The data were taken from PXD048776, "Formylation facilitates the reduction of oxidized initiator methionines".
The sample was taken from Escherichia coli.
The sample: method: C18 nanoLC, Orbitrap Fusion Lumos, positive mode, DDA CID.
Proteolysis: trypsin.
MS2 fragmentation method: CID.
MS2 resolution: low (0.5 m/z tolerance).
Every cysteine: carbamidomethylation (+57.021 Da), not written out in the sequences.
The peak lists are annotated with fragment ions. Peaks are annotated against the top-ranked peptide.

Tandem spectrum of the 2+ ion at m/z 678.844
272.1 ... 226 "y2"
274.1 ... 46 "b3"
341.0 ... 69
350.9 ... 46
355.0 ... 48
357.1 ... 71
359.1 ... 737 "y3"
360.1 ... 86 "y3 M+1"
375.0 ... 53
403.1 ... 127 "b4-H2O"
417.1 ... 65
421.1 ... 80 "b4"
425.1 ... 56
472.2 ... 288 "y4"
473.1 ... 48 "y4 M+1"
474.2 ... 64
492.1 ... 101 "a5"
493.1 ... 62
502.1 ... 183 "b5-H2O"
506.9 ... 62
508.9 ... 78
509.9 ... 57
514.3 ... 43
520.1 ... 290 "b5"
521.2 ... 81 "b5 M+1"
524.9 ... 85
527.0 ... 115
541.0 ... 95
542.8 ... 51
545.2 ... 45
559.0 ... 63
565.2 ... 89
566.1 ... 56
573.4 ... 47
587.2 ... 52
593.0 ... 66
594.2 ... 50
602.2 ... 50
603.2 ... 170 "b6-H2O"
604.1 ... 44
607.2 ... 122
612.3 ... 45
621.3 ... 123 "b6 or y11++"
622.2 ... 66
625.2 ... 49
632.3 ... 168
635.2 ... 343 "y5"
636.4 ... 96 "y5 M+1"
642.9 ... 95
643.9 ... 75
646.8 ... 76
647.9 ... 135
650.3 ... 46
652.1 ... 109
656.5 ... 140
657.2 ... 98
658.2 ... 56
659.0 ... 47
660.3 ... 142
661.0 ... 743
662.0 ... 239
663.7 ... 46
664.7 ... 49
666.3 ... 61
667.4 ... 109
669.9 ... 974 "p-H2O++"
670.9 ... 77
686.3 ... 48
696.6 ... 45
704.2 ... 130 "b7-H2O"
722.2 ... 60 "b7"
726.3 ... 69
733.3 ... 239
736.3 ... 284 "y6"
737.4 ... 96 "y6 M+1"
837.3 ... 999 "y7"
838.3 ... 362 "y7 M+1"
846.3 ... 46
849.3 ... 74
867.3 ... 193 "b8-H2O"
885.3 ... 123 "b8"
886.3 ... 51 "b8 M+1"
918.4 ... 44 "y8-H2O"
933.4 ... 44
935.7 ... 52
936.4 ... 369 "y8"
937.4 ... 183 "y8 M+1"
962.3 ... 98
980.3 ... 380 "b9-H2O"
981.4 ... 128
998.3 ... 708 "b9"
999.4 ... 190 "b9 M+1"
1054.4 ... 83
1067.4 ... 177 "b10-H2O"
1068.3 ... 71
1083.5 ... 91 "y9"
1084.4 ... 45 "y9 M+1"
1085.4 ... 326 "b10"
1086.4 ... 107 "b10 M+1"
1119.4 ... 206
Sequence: N(deam)GTFVTTYLSPR - almost certain, 98%
Mods: deamidation on N1
Chemical formula: C61H93N15O20
Monoisotopic mass: 1355.6721 Da
Backbone bonds with an ion: 8 of 11
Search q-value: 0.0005
Protein match: Phosphatidylserine decarboxylase proenzyme (psd, P0A8K3)
Position in protein: 130-141
Protein's organism: Escherichia coli
Observed mass: 1355.673 Da